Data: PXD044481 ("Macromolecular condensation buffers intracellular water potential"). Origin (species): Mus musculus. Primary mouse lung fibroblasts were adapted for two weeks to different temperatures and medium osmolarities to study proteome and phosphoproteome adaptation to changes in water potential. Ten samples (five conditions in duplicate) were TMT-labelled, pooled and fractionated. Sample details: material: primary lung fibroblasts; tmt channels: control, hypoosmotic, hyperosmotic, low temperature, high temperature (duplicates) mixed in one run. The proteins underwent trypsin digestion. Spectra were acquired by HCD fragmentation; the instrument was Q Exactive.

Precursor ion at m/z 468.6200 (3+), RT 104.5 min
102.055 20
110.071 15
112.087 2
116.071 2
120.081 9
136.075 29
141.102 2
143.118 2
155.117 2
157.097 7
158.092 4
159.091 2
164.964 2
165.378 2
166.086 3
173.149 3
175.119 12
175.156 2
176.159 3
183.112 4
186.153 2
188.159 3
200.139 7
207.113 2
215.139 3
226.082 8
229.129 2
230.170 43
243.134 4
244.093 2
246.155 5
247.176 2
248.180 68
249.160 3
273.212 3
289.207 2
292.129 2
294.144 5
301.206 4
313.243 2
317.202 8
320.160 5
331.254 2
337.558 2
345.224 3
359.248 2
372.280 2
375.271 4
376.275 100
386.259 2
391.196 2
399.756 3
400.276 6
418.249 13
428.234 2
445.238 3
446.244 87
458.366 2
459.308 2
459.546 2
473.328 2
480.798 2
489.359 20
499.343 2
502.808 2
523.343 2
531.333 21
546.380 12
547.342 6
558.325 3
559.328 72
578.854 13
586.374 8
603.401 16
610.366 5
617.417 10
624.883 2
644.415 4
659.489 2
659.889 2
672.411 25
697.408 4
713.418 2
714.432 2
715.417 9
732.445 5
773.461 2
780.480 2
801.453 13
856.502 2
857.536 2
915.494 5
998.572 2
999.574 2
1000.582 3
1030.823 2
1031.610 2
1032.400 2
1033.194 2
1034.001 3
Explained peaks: y1 376.275; y2 489.359; y3 603.401; y4 732.445; b1 317.202; b2 446.244; b3 559.328; b4 672.411; b5 801.453; b6 915.494; y1-NH3 359.248; y3-NH3 586.374; y4-H2O 714.432; y4-NH3 715.417; b2-H2O 428.234; a1 289.207; a2 418.249; a3 531.333; a4 644.415; a5 773.461; internal-EI-CO 215.139; internal-EN-H2O 226.082; internal-EI 243.134; internal-EN 244.093; imm(E) 102.055; cleaved tag 230.170
Top candidate: [TMT6plex]-SEILENIK[TMT6plex]
ID confidence: 0.99
Modifications: a TMT 6/10/11-plex tag on the N-terminus and a TMT 6/10/11-plex tag on K8
Monoisotopic mass: 1402.8437 Da
Error: -4.0 ppm
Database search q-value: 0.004
Source protein: Early endosome antigen 1 (Eea1, Q8BL66)
Neutral mass: 1402.838 Da